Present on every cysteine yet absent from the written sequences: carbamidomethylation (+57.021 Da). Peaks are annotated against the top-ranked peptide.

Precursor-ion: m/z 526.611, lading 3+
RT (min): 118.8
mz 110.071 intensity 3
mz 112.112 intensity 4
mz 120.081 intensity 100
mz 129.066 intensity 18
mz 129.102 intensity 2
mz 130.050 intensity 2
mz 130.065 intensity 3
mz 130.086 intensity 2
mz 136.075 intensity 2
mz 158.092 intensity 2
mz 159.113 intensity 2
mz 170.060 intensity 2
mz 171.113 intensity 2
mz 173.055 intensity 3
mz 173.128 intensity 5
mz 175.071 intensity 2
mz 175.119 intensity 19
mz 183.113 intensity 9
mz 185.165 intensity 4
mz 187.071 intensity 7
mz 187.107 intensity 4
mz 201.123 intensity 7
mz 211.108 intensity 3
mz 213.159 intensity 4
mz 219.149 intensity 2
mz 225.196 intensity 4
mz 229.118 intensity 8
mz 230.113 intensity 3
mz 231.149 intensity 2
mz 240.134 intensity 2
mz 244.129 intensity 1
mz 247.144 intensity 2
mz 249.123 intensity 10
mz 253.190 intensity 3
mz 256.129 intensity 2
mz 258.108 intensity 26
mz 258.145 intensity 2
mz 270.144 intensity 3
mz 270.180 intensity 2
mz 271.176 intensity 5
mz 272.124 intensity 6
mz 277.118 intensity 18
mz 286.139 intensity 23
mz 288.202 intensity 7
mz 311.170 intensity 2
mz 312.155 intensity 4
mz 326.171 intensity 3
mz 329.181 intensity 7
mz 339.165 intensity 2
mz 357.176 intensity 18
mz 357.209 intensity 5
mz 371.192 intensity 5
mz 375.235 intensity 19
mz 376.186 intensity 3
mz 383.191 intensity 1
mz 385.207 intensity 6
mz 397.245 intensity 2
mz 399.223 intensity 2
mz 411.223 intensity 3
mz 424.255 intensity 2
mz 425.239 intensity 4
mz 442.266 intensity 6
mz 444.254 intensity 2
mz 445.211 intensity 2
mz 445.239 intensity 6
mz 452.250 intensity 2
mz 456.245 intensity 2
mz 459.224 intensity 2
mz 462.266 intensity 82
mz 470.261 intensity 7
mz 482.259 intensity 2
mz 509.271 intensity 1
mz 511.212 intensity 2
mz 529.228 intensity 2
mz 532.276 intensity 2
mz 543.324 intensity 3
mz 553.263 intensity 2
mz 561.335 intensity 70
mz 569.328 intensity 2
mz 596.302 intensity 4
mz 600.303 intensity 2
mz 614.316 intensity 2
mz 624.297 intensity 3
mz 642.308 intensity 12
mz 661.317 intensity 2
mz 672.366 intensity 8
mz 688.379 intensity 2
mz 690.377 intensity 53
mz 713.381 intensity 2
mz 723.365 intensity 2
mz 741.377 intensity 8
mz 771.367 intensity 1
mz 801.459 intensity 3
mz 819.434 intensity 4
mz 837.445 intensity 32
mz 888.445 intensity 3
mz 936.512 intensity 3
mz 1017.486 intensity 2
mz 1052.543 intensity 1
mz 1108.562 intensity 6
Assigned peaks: y1 = 175.119 | y2 = 288.202 | y3 = 375.235 | y4 = 462.266 | y5 = 561.335 | y6 = 690.377 | y7 = 837.445 | y8 = 936.512 | y10 = 1108.562 | b2 = 129.066 | b3 = 258.108 | b4 = 357.176 | b5 = 470.261 | b7 = 642.308 | b8 = 741.377 | b9 = 888.445 | b10 = 1017.486 | y1-NH3 = 158.092 | y2-NH3 = 271.176 | y4-H2O = 444.254 | y4-NH3 = 445.239 | y5-H2O = 543.324 | y6-H2O = 672.366 | y7-H2O = 819.434 | b4-H2O = 339.165 | b5-H2O = 452.250 | b6-H2O = 509.271 | b7-H2O = 624.297 | b8-H2O = 723.365 | a3 = 230.113 | a4 = 329.181 | a5 = 442.266 | a7 = 614.316 | a8 = 713.381 | int. VS-CO = 159.113 | int. LG = 171.113 | int. GD = 173.055 | int. SI-CO = 173.128 | int. SS = 175.071 | int. SI-H2O = 183.113 | int. VL-CO = 185.165 | int. GE = 187.071 | int. VS = 187.107 | int. SI = 201.123 | int. EV-H2O = 211.108 | int. VL = 213.159 | int. VF-CO = 219.149 | int. EV = 229.118 | int. VF = 247.144 | int. FE-CO = 249.123 | int. VLG = 270.180 | int. GDV = 272.124 | int. FE = 277.118 | int. GEV = 286.139 | int. VFE = 376.186 | int. VLGD = 385.207 | int. GEVL = 399.223 | immonium F = 120.081
Assignment: AGEVLGDVFEVSSIR
Probability correct: 99%
PTMs: none; Elemental formula: C69H112N18O24; Calculated monoisotopic mass: 1576.8097 Da; Backbone bonds with an ion: 12 of 14; Observed mass: 1576.811 Da; Residues the ladder does not order: A1-G2, G6-D7

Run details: The sample was prepared from Dicentrarchus labrax. Recorded for this sample: material: liver; time: 85 days of feeding. Enzyme used for proteolysis: trypsin. Analysis was carried out on Q Exactive.